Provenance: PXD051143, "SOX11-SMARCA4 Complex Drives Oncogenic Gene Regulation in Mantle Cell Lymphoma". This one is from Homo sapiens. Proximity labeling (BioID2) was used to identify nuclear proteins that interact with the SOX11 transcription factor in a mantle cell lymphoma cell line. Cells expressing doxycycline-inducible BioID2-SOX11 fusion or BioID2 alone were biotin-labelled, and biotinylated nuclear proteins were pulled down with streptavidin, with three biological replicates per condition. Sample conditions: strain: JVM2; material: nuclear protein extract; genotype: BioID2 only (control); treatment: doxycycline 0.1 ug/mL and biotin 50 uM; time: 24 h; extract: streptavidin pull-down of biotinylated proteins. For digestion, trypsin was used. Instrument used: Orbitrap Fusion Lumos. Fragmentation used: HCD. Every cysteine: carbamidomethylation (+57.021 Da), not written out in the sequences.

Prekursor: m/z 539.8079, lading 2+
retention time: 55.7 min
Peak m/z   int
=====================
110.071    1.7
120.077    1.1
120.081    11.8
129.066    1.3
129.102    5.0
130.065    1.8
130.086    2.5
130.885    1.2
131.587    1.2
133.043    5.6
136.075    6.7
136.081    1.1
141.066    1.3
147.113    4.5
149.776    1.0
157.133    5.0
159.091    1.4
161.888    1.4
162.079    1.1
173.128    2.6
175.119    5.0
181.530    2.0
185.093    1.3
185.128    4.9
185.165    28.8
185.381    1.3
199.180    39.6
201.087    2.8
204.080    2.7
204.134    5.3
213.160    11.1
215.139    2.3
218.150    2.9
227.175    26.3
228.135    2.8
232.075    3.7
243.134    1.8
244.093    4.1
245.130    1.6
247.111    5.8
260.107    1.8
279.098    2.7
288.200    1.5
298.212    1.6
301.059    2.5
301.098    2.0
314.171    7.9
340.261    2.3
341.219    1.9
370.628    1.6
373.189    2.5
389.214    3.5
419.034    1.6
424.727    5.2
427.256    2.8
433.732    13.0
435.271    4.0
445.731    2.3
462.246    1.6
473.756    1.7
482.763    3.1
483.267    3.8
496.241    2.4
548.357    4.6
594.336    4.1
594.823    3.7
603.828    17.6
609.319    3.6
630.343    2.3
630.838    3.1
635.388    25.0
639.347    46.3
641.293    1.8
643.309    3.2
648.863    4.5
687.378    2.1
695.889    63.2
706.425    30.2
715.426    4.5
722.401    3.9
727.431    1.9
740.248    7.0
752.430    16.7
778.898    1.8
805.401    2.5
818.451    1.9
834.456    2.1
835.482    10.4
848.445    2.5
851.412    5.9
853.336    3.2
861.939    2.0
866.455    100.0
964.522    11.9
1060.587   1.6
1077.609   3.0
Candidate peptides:
#1 LVCASLFLR: confident, 99%
Calculated mass: 1077.6005 Da; Precursor error: +0.7 ppm; Share of listed intensity explained: 37%; Bonds covered: 8 of 8; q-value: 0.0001; Order taken from the database: none
Peak identities: 866.455 -> y7 | 706.425 -> y6 | 185.165 -> a2 | 635.388 -> y5 | 433.732 -> y7^2+ | 120.081 -> Imm-F | 213.160 -> b2 | 133.043 -> Imm-C(cam) | 424.727 -> y7-H2O^2+ | 175.119 -> y1 | 548.357 -> y4 | 435.271 -> y3 | 483.267 -> y8^2+ | 373.189 -> b3 | 848.445 -> y7-H2O | 288.200 -> y2